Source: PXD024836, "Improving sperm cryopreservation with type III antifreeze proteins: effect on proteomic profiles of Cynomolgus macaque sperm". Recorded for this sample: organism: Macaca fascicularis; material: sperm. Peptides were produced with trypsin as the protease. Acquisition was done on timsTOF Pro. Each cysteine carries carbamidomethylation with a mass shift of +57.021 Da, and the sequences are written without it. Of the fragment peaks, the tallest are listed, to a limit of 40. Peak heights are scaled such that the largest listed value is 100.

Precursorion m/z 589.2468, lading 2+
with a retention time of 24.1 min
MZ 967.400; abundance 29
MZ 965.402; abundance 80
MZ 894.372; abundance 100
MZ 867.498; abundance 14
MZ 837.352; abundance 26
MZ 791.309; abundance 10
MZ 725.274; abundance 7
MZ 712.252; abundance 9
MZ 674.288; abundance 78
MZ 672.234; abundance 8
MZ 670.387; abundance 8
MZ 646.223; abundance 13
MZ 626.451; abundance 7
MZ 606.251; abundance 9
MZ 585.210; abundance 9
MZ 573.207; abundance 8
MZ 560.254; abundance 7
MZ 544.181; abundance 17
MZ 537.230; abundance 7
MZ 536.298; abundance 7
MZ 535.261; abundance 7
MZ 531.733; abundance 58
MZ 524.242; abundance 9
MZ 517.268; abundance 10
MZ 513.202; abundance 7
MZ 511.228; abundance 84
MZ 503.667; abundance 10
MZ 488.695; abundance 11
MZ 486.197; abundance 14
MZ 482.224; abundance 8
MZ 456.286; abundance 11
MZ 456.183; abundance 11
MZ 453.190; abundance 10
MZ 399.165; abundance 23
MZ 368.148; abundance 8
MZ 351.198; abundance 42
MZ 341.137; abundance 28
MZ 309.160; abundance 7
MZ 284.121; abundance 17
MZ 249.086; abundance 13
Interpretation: DPAGYYCGFK [99%]
Modified residues: only the fixed ones
Theoretical neutral mass: 1176.4910 Da
Explained intensity: 65%
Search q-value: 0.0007
Measured neutral mass: 1176.479 Da
Peptide ends: one end was not made by the enzyme
Residues the ladder does not order: G8-K10
Peak assignments: y7 at 894.372; y4 at 511.228; y8 at 965.402; y5 at 674.288; y9++ at 531.733; y3 at 351.198; b4 at 341.137; y6 at 837.352; int(GYYC) at 544.181; b3 at 284.121; b5-H2O at 486.197